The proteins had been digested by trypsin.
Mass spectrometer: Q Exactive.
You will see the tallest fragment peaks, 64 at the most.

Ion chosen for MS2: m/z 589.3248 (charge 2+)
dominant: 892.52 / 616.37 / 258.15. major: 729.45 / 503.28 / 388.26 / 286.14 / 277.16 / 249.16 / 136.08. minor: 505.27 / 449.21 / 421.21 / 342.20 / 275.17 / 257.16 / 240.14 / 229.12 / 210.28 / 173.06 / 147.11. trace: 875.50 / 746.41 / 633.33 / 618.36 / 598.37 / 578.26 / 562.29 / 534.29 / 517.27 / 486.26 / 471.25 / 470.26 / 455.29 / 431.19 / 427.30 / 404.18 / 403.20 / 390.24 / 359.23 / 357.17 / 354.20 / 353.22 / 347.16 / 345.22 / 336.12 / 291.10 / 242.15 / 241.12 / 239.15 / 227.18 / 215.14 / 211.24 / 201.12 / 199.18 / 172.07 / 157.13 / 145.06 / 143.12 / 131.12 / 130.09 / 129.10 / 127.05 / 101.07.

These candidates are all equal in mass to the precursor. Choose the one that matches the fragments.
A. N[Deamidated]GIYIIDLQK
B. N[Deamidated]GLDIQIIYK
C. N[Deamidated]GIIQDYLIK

A. Looking at matched b and y ions, we get 11 for A, 4 for B and 4 for C.

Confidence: 99%
Assigned peaks:
y7: 892.52
a3: 258.15
y5: 616.37
y6: 729.45
imm. Y: 136.08
b3: 286.14
int. IY-28: 249.16
y4: 503.28
int. IY: 277.16
y3: 388.26
int. IID: 342.20
y2: 275.17
a4: 421.21
int. YIID: 505.27
b2: 173.06
b4: 449.21
y1: 147.11
y2-18: 257.16
int. ID: 229.12
int. LQ: 242.15
y1-18: 129.10
a2: 145.06
int. IDLQ: 470.26
y1-17: 130.09
a5: 534.29
int. IYI: 390.24
int. II-28: 199.18
int. ID-28: 201.12
int. II: 227.18
int. IIDL: 455.29
imm. Q: 101.07
y4-17: 486.26
b5: 562.29
b4-18: 431.19